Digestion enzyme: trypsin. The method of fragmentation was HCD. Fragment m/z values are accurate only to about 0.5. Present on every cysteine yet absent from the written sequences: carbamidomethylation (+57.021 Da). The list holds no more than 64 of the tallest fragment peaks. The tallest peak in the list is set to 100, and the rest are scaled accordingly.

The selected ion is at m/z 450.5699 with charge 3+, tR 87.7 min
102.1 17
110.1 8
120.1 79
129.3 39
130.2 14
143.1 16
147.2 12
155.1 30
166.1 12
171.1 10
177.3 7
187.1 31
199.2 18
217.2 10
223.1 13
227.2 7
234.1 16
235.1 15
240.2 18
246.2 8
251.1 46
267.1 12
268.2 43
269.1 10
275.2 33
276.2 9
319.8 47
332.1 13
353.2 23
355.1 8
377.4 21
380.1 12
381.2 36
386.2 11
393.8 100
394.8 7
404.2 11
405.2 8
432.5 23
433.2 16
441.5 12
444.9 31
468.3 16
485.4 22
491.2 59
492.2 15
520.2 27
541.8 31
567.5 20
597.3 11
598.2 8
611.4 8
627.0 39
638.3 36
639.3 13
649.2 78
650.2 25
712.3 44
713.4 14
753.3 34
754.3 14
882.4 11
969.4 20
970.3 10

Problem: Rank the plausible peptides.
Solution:
- PGIISEDFSEKK, 99%

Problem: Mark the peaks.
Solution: 120.1 = imm(F) | 147.2 = y1 | 155.1 = b2 | 240.2 = a3 | 246.2 = y4^2 | 268.2 = b3 | 275.2 = y2 | 319.8 = y5^2 | 353.2 = a4 | 377.4 = y6^2 | 381.2 = b4 | 386.2 = y3-18 | 404.2 = y3 | 444.9 = precursor-18^3 | 468.3 = b5 | 485.4 = y8^2 | 491.2 = y4 | 492.2 = y4 isotope | 541.8 = y9^2 | 597.3 = b6 | 627.0 = y11^2 | 638.3 = y5 | 639.3 = y5 isotope | 712.3 = b7 | 713.4 = b7 isotope | 753.3 = y6 | 754.3 = y6 isotope | 882.4 = y7 | 969.4 = y8 | 970.3 = y8 isotope

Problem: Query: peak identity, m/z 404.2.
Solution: The signal at m/z 404.2 is annotated y3: the last 3 residues (EKK), charge 1+.

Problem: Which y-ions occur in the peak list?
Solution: y1, y2, y3, y4, y5, y6, y7, y8, y9 and y11.

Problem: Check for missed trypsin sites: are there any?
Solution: 1 found, after K11.